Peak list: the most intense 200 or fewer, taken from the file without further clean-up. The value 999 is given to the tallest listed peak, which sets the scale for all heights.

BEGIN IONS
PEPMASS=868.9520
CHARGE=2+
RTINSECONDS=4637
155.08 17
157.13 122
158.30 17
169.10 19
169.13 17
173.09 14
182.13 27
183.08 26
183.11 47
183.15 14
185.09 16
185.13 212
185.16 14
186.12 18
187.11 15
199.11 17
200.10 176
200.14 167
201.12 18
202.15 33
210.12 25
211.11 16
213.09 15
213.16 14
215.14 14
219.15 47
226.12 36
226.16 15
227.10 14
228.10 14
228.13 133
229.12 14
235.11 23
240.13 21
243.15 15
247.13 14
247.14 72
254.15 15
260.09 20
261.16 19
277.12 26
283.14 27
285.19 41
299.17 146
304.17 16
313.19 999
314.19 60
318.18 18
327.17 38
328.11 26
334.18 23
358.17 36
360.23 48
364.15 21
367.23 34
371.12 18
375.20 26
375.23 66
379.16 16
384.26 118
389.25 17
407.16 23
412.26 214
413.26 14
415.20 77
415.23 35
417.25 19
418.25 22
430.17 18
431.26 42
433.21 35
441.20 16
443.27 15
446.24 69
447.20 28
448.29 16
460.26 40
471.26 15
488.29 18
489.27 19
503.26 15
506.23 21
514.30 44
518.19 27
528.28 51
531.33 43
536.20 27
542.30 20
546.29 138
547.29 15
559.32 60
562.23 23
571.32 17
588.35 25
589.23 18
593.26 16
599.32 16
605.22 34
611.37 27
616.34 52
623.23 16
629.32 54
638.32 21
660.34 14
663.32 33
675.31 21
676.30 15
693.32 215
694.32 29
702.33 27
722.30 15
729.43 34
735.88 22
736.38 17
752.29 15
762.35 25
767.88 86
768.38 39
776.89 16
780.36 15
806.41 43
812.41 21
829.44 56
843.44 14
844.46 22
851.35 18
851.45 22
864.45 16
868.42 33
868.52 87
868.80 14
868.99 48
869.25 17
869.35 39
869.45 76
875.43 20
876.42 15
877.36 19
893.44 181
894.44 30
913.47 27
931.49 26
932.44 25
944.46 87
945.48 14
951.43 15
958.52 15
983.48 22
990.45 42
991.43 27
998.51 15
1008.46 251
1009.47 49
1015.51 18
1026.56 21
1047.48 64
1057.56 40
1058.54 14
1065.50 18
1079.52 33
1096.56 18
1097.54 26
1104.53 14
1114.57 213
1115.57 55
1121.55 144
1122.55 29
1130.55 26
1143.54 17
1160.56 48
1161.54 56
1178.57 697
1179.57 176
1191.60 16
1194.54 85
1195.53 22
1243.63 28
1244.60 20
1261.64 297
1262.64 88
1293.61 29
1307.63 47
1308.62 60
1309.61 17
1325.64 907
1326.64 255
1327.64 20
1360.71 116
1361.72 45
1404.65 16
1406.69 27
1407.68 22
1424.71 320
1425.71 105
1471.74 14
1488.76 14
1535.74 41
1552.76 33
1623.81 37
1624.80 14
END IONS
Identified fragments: y2+ +DL at 247.13, y3+ +K at 375.23, y4+ +N at 489.27, y5+ +G at 546.29, y6+ +M[Oxidation] at 693.32, y7+ +I at 806.41, y8+ +S at 893.44, y9+ +D at 1008.46, y10+ +L at 1121.55, y11+ +G at 1178.57, y12+ +F at 1325.64, y12++ at 663.32, y13+ +V at 1424.71, y14+ +Q at 1552.76, y14++ at 776.89, y15+ +A at 1623.81, y15++ at 812.41, b2+ +IA at 185.13, b3+ +Q at 313.19, b4+ +V at 412.26, b5+ +F at 559.32, b6+ +G at 616.34, b7+ +L at 729.43, b8+ +D at 844.46, b9+ +S at 931.49, b11+ +IM[Oxidation] at 1191.60, y2-H2O+ at 229.12, y4-H2O+ at 471.26, y5-H2O+ at 528.28, y6-CH4SO+ at 629.32, y6-H2O+ at 675.31, y6-NH3+ at 676.30, y8-CH4SO+ at 829.44, y8-H2O+ at 875.43, y9-CH4SO+ at 944.46, y9-H2O+ at 990.45, y9-NH3+ at 991.43, y10-CH4SO+ at 1057.56, y10-NH3+ at 1104.53, y11-CH4SO+ at 1114.57, y11-H2O+ at 1160.56, y11-NH3+ at 1161.54, y12-CH4SO+ at 1261.64, y12-H2O+ at 1307.63, y12-NH3+ at 1308.62, y13-CH4SO+ at 1360.71, y13-H2O+ at 1406.69, y14-CH4SO+ at 1488.76, y14-NH3+ at 1535.74, y14-H2O++ at 767.88, b5-NH3+ at 542.30, b6-NH3+ at 599.32, b9-H2O+ at 913.47, b10-H2O+ at 1026.56, a2+ at 157.13, a3+ at 285.19, a4+ at 384.26, a5+ at 531.33, a6+ at 588.35, int SI-H2O at 183.11, int AQ at 200.10, int QV-CO at 200.14, int SI at 201.12, int VF-CO at 219.15, int QV at 228.13, int NK at 243.15, int VF at 247.14, int AQV at 299.17, int VFG at 304.17, int FGL at 318.18, int NKD at 358.17, int QVF at 375.20, int GNKD at 415.20, int VFGL at 417.25, int FGLD at 433.21, int AQVF at 446.24, int M[Oxidation]GNK at 447.20, b3+ isotope at 314.19, b4+ isotope at 413.26, y5+ isotope at 547.29, y6+ isotope at 694.32, y14-H2O++ isotope at 768.38, y8+ isotope at 894.44, y9+ isotope at 1009.47, y11-CH4SO+ isotope at 1115.57, y10+ isotope at 1122.55, y11+ isotope at 1179.57, y12-CH4SO+ isotope at 1262.64, y12-NH3+ isotope at 1309.61, y12+ isotope at 1326.64, y12+ 2nd isotope at 1327.64, y13-CH4SO+ isotope at 1361.72, y13+ isotope at 1425.71, y15+ isotope at 1624.80
Candidates:
1. IAQVFGLDSIM[Oxidation]GNKDL (prob. 90%)
Error: +4.6 ppm | Matched intensity: 78% | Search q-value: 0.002 | Source protein: Solute carrier family 2, facilitated glucose transporter member 1 (SLC2A1, P11166) | Position in protein: 170-185 | Species: Homo sapiens | Precursor neutral mass: 1735.889 Da | Residues whose order the peaks leave open: D15-L16

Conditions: The sample is from Homo sapiens. W6/32 immunoprecipitation of MHC class I from CHAPS lysates, TFA elution, split onto C18 Sep-Pak with 5/20/35/50% ACN or sequential elution, C18 desalting; nanoLC (EASY-nLC 1200, C18-AQ, 44 min) on Orbitrap Exploris 480 / Q Exactive, DDA. The sample: strain: LP-1; material: cell line MHC class I immunopeptides; extract: 50% acetonitrile C18 elution. Was there a digestion step? No, the peptides were measured without protease treatment. Fragmentation method: HCD.